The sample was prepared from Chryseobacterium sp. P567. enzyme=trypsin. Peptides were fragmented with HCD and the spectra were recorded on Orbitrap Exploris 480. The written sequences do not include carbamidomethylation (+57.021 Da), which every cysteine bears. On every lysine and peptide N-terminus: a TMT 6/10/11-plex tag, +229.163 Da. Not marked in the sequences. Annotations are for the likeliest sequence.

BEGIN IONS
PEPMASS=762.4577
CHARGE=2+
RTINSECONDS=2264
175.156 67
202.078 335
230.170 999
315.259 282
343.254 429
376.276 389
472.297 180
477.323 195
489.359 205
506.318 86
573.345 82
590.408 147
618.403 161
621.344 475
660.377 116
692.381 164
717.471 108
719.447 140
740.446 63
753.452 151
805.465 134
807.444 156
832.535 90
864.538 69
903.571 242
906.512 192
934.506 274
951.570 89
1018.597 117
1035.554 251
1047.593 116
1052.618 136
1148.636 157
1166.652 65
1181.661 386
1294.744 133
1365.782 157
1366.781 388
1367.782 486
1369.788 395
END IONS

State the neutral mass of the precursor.
With 1.00728 as the proton mass, (m/z − 1.00728) × 2 = 1522.901 Da.

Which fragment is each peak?
- 230.170: cleaved tag
- 315.259: a1
- 343.254: b1
- 376.276: y1
- 472.297: b2
- 489.359: y2
- 573.345: b3
- 618.403: y3
- 660.377: b4
- 717.471: y4
- 753.452: prec-H2O++
- 807.444: b5
- 864.538: y5
- 906.512: b6
- 951.570: y6
- 1035.554: b7
- 1052.618: y7
- 1148.636: b8
- 1181.661: y8

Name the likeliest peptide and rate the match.
LETSFVELK (0.99)

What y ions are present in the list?
y1, y2, y3, y4, y5, y6, y7 and y8.

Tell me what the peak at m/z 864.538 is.
m/z 864.538 is y5: the last 5 residues (FVELK), charge 1+.